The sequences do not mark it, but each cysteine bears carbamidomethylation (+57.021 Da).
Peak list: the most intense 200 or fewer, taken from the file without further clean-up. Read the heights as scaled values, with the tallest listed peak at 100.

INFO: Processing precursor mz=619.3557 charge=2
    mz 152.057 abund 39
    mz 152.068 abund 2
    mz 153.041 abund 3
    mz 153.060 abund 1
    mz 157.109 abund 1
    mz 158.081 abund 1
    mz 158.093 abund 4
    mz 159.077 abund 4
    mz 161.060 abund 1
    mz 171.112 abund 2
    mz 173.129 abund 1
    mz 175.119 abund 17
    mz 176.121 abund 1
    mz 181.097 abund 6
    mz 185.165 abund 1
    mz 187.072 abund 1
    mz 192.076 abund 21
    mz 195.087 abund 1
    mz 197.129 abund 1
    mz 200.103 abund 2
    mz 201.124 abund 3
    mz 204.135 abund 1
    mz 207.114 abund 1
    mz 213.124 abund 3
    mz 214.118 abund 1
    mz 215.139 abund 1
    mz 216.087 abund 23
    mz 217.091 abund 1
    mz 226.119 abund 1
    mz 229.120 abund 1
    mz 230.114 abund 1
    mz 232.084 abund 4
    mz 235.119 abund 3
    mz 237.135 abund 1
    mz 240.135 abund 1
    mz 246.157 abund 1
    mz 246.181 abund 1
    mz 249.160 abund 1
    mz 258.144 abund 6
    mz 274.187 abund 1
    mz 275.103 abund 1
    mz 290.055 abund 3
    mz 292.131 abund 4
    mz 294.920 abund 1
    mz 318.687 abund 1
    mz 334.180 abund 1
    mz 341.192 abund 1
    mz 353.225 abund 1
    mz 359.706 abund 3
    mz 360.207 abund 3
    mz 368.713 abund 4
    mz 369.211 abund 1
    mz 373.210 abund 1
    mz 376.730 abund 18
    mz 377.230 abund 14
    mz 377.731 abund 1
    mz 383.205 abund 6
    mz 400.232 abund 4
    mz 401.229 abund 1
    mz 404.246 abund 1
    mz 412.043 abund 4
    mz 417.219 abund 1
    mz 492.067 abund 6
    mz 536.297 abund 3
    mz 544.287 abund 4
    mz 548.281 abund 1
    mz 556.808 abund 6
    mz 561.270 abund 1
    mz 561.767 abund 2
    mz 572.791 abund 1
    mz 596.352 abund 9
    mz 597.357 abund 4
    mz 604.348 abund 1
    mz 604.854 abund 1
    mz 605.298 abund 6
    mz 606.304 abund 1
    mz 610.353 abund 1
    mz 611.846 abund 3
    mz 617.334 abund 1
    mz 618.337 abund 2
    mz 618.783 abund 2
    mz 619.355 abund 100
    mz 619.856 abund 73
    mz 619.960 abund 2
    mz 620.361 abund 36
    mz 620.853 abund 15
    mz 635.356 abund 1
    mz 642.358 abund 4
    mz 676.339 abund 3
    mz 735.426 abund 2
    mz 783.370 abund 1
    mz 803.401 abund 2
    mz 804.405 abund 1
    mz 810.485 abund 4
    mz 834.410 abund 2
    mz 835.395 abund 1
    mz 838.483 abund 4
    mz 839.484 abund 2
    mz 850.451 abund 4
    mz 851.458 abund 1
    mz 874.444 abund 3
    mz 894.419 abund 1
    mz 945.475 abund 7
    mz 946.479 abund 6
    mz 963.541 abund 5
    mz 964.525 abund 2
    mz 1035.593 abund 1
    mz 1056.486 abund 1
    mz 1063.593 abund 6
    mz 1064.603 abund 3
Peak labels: 175.119 y1; 400.232 y3; 596.352 y5; 376.730 y6 2+; 159.077 b2; 258.144 b3; 642.358 b6; 838.483 b8; 1063.593 b10; 157.109 y1-H2O; 158.093 y1-NH3; 383.205 y3-NH3; 735.426 y6-NH3; 850.451 y7-NH3; 963.541 y8-NH3; 240.135 b3-H2O; 353.225 b4-H2O; 810.485 a8; 1035.593 a10; 610.353 prec-H2O 2+; 619.355 prec 2+; 176.121 y1 isotope; 377.230 y6 2+ isotope; 377.731 y6 2+ 2nd isotope; 597.357 y5 isotope; 619.856 prec 2+ isotope; 620.361 prec 2+ 2nd isotope; 839.484 b8 isotope; 851.458 y7-NH3 isotope; 1064.603 b10 isotope
Putative IDs:
  SAVLDRPVPQR [very strong]
Mods: none; Molecular formula: C53H92N18O16; Mass error: +2.4 ppm; Intensity explained: 57%; Cleavages seen: 6 of 10; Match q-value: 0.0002; Source protein: Metal-dependent carboxypeptidase (SPO2053, Q5LRS2); Position in protein: 179-189; Organism: Ruegeria pomeroyi; Measured neutral mass: 1236.697 Da

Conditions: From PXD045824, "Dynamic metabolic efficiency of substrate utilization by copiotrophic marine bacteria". The study's record names Alteromonas macleodii and Ruegeria pomeroyi DSS-3. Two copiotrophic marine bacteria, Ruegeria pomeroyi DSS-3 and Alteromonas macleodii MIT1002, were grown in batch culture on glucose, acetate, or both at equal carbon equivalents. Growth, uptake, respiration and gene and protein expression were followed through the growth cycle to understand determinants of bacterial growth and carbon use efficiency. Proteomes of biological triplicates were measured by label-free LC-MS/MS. Recorded for this sample: strain: DSS-3; material: cells; medium: glucose + acetate. The protein sample was treated with trypsin for digestion. Instrument used: Orbitrap Fusion.